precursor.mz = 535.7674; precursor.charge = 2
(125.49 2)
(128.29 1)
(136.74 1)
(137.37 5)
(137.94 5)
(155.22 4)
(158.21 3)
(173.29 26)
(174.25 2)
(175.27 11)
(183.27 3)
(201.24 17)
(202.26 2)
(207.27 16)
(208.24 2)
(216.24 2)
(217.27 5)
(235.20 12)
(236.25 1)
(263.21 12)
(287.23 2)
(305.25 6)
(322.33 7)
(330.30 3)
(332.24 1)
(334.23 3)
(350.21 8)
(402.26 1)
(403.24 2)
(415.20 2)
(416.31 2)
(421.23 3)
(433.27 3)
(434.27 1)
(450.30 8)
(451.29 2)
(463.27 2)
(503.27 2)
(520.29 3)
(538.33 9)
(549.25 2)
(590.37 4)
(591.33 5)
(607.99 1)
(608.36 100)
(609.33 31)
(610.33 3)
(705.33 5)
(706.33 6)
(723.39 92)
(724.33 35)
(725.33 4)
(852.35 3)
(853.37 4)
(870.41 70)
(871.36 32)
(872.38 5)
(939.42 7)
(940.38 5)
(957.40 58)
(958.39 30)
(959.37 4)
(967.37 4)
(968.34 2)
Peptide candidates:
  LSFDASQFR (prob. 0.99)
Modifications: none
Monoisotopic mass: 1069.5193 Da
Precursor mass error: +0.9 ppm
Share of listed intensity explained: 80%
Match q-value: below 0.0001
Protein: Uncharacterized protein (Tery_4957, Q10V53)
Location: 61-69
Species: Trichodesmium erythraeum
Observed mass: 1069.520 Da
Order not shown by the fragments: A5-S6
Fragment assignments:
158.21 → y1-NH3
173.29 → a2
175.27 → y1
183.27 → b2-H2O
201.24 → b2
322.33 → y2
330.30 → b3-H2O
433.27 → y3-NH3
450.30 → y3
451.29 → y3 isotope
463.27 → b4
520.29 → y4-NH3
590.37 → y5-H2O
591.33 → y5-NH3
608.36 → y5
609.33 → y5 isotope
705.33 → y6-H2O
706.33 → y6-NH3
723.39 → y6
724.33 → y6 isotope
852.35 → y7-H2O
853.37 → y7-NH3
870.41 → y7
871.36 → y7 isotope
939.42 → y8-H2O
957.40 → y8
958.39 → y8 isotope

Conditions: The sample comes from Trichodesmium erythraeum IMS101. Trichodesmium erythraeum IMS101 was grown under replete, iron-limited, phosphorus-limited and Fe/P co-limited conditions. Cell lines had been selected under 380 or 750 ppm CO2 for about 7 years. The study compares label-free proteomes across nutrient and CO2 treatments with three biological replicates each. Sample conditions: strain: IMS101. Protease used: trypsin. Measured on Orbitrap Fusion. Low-resolution MS/MS; allow 0.5 m/z on fragment masses.